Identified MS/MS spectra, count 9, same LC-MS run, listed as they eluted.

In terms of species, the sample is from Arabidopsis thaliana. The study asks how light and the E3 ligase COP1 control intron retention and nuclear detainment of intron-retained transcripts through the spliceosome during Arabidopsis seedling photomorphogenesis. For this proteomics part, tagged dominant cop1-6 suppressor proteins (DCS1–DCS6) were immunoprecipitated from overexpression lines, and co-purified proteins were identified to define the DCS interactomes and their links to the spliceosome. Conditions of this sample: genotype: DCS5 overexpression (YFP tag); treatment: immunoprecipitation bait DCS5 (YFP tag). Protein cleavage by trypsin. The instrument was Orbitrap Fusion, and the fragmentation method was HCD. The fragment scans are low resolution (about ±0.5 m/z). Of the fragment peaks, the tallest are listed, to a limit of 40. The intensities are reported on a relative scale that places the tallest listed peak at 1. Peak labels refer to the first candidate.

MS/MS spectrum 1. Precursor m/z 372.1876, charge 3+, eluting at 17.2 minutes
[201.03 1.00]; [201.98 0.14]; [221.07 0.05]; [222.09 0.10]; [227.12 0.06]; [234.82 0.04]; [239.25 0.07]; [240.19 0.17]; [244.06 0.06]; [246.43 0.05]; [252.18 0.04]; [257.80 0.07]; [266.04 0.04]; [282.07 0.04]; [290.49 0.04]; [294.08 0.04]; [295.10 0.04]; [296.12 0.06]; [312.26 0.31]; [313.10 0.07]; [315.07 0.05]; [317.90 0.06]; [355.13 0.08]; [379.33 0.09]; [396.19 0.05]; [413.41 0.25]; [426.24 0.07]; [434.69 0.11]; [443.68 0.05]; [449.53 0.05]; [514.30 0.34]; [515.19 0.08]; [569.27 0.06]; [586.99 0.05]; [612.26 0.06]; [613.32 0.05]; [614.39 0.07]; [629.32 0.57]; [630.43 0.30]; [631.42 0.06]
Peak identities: 312.26 [y2 +HR] | 413.41 [y3 +T] | 514.30 [y4 +T] | 257.80 [y4++] | 629.32 [y5 +D] | 379.33 [y6++ +K] | 434.69 [y7-H2O++] | 201.03 [a2] | 515.19 [y4 13C] | 630.43 [y5 13C]
Leading candidate: DLEKDTTHR
Reliability: 99%
Modified residues: none
Elemental formula: C45H75N15O18
Cleavages seen: 5 of 8

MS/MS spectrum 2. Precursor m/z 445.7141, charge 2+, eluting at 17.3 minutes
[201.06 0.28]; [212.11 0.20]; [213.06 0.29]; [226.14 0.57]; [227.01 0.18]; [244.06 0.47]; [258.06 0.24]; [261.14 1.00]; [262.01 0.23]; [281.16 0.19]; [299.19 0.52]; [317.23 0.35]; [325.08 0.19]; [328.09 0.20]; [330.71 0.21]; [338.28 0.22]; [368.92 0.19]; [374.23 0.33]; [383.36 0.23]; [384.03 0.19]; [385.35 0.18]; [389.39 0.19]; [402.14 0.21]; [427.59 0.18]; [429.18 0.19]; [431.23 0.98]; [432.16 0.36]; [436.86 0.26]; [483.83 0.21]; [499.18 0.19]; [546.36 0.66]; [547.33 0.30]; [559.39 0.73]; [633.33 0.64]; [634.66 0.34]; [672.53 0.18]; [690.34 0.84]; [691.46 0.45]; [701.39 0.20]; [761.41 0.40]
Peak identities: 261.14 [y2 +NK] | 374.23 [y3 +I] | 431.23 [y4 +G] | 546.36 [y5 +D] | 633.33 [y6 +S] | 317.23 [y6++] | 690.34 [y7 +G] | 761.41 [y8 +A] | 201.06 [b2 +EA] | 258.06 [b3 +G] | 499.18 [b6-H2O] | 436.86 [p-H2O++] | 432.16 [y4 13C] | 547.33 [y5 13C] | 691.46 [y7 13C]
Leading candidate: EAGSDGINK
Reliability: 99%
Modified residues: none
Elemental formula: C35H59N11O16
Cleavages seen: 7 of 8

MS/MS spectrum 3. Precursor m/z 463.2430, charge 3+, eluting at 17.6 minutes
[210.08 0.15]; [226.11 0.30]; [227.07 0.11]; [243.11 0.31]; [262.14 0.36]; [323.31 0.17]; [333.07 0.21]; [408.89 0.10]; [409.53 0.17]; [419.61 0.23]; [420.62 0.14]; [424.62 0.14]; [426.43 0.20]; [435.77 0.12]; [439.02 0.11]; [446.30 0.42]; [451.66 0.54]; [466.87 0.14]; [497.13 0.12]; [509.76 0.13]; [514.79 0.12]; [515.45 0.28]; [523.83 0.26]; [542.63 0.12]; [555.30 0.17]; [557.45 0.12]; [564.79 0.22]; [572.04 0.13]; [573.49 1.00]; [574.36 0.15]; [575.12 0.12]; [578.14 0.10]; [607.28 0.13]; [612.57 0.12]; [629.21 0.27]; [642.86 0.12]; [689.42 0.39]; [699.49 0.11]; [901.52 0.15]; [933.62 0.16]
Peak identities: 262.14 [y2 +DK] | 333.07 [y3 +A] | 446.30 [y4 +L] | 574.36 [y5 +K] | 689.42 [y6 +D] | 409.53 [y7++ +K] | 466.87 [y8++ +D] | 523.83 [y9++ +N] | 573.49 [y10++ +V] | 243.11 [b2 +NQ] | 699.49 [b6] | 514.79 [y9-H2O++] | 226.11 [b2-NH3]
Leading candidate: NQVNDKDKLADK
Reliability: 99%
Modified residues: none
Elemental formula: C57H98N18O22
Cleavages seen: 9 of 11

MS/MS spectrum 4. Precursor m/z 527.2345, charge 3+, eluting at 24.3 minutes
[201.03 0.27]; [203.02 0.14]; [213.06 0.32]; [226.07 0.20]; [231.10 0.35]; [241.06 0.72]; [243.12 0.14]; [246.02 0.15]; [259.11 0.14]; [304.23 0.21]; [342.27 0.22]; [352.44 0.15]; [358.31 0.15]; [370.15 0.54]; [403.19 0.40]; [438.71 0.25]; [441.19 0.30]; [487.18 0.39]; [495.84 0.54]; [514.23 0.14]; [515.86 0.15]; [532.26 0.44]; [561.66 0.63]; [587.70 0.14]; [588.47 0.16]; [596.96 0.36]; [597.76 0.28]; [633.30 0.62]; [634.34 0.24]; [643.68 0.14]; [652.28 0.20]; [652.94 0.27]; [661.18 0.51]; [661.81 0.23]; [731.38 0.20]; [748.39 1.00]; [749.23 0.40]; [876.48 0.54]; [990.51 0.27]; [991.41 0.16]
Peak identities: 304.23 [y2 +ER] | 403.19 [y3 +V] | 532.26 [y4 +E] | 633.30 [y5 +T] | 748.39 [y6 +D] | 876.48 [y7 +K] | 438.71 [y7++] | 990.51 [y8 +N] | 495.84 [y8++] | 561.66 [y9++ +M] | 596.96 [y10++ +A] | 661.18 [y11++ +E] | 259.11 [b2 +EE] | 514.23 [y4-H2O] | 731.38 [y6-NH3] | 652.28 [y11-H2O++] | 241.06 [b2-H2O] | 370.15 [b3-H2O] | 515.86 [b9-H2O++] | 231.10 [a2] | 441.19 [b4-H2O or y11+++] | 634.34 [y5 13C] | 749.23 [y6 13C] | 991.41 [y8 13C]
Leading candidate: EEEAMNKDTEVER
Reliability: 99%
Modified residues: none
Elemental formula: C62H102N18O28S
Cleavages seen: 10 of 12

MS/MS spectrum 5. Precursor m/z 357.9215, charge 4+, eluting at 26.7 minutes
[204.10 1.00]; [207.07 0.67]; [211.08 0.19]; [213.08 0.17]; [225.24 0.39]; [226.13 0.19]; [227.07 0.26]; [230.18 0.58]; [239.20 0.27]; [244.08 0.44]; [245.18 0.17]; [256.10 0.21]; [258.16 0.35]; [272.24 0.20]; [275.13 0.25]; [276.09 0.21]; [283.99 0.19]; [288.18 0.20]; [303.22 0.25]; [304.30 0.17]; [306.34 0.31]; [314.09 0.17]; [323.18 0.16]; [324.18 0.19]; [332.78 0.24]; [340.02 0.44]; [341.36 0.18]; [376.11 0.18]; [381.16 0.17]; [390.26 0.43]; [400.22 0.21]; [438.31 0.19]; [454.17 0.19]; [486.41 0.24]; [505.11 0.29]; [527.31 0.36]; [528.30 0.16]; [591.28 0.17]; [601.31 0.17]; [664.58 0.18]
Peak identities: 204.10 [y2 +GK] | 303.22 [y3 +V] | 390.26 [y4 +S] | 527.31 [y5 +H] | 505.11 [y10++] | 207.07 [a2] | 332.78 [y6++ or b6++] | 528.30 [y5 13C]
Leading candidate: YAWGGETHHSVGK
Reliability: 99%
Modified residues: none
Elemental formula: C64H89N19O19
Cleavages seen: 5 of 12

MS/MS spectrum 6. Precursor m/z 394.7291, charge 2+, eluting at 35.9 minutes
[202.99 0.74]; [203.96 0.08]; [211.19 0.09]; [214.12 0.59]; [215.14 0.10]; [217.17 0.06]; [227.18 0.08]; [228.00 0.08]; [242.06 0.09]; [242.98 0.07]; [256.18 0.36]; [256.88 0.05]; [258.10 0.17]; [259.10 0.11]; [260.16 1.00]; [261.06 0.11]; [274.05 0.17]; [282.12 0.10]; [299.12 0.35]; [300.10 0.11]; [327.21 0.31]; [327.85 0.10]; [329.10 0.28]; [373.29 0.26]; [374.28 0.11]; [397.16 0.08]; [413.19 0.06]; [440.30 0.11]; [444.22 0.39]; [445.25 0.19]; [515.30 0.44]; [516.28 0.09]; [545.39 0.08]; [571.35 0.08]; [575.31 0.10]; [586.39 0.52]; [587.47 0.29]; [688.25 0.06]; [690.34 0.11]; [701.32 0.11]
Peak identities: 260.16 [y2 +LK] | 373.29 [y3 +L] | 444.22 [y4 +A] | 515.30 [y5 +A] | 258.10 [y5++] | 586.39 [y6 +A] | 701.32 [y7 +D] | 202.99 [b2 +SD] | 274.05 [b3 +A] | 242.06 [y2-H2O] | 516.28 [y5 13C]
Leading candidate: SDAAALLK
Reliability: 99%
Modified residues: none
Elemental formula: C34H61N9O12
Cleavages seen: 6 of 7

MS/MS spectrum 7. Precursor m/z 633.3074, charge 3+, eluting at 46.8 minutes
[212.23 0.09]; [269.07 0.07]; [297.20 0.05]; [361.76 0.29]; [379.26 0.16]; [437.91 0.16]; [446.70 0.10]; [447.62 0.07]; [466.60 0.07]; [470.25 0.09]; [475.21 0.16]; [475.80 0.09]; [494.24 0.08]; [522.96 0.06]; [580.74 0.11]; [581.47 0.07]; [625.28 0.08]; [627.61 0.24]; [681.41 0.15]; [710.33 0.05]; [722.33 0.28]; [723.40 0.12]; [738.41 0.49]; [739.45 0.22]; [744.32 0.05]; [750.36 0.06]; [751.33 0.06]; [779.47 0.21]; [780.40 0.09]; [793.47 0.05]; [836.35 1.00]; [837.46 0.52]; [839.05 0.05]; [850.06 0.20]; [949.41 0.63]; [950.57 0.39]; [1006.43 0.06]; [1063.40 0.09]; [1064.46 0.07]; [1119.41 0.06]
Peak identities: 379.26 [y3 +FGR] | 494.24 [y4 +D] | 625.28 [y5 +M] | 722.33 [y6 +P] | 361.76 [y6++] | 779.47 [y7 +G] | 836.35 [y8 +G] | 949.41 [y9 +L] | 1006.43 [y10 +G] | 1063.40 [y11 +G] | 580.74 [y12++ +P] | 470.25 [b5] | 681.41 [b8 +PGG] | 738.41 [b9 +G] | 446.70 [b11++ +PG] | 437.91 [b11-H2O++] | 522.96 [b13-H2O++] | 751.33 [b18-H2O++] | 710.33 [a9] | 475.21 [b12++ or y9++] | 627.61 [p-H2O+++] | 723.40 [y6 13C] | 739.45 [b9 13C] | 780.40 [y7 13C] | 837.46 [y8 13C] | 950.57 [y9 13C] | 1064.46 [y11 13C]
Leading candidate: RAQGGPGGGPGGLGGPMDFGR
Reliability: 99%
Modified residues: none
Elemental formula: C79H124N28O25S
Cleavages seen: 12 of 20

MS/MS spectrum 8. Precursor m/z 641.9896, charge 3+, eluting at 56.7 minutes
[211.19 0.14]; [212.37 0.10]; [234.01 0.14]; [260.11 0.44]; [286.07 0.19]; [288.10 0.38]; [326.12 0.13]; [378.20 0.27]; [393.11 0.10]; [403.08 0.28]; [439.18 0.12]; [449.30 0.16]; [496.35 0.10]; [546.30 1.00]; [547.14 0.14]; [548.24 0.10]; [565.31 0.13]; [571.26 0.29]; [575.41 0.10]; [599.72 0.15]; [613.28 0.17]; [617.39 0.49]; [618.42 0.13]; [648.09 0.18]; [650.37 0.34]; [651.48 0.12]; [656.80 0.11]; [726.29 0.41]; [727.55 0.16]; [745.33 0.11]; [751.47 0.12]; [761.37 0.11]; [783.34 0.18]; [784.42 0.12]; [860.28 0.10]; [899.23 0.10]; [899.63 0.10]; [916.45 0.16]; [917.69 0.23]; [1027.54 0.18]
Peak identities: 234.01 [y2 +SK] | 378.20 [y4 +GS] | 449.30 [y5 +A] | 546.30 [y6 +P] | 617.39 [y7 +A] | 745.33 [y8 +Q] | 916.45 [y10 +GN] | 571.26 [y12++ +PQ] | 599.72 [y13++ +G] | 656.80 [y14++ +L] | 761.37 [y16++ +PL] | 288.10 [b2 +TW] | 403.08 [b3 +D] | 613.28 [b5 +PL] | 726.29 [b6 +L] | 783.34 [b7 +G] | 260.11 [a2] | 547.14 [y6 13C] | 618.42 [y7 13C]
Leading candidate: TWDPLLGPQGNQAPAGSSK
Reliability: 99%
Modified residues: none
Elemental formula: C84H130N24O28
Cleavages seen: 12 of 18

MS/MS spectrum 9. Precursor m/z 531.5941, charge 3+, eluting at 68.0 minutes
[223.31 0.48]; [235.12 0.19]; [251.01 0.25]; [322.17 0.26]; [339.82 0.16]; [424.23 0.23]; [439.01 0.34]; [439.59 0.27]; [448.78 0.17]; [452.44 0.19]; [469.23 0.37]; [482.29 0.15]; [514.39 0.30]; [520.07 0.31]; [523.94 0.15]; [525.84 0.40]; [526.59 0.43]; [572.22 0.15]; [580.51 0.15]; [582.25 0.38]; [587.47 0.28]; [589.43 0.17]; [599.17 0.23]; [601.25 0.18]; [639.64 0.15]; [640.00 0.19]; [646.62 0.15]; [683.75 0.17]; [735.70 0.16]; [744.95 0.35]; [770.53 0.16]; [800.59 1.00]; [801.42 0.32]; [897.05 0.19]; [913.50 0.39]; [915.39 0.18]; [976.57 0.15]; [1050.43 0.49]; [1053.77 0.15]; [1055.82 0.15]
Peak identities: 322.17 [y2 +FR] | 469.23 [y3 +F] | 235.12 [y3++] | 913.50 [y7] | 1050.43 [y8 +H] | 582.25 [y9++ +L]
Leading candidate: NDSLLHISDEFFR
Reliability: 99%
Modified residues: none
Elemental formula: C71H105N19O23
Cleavages seen: 5 of 12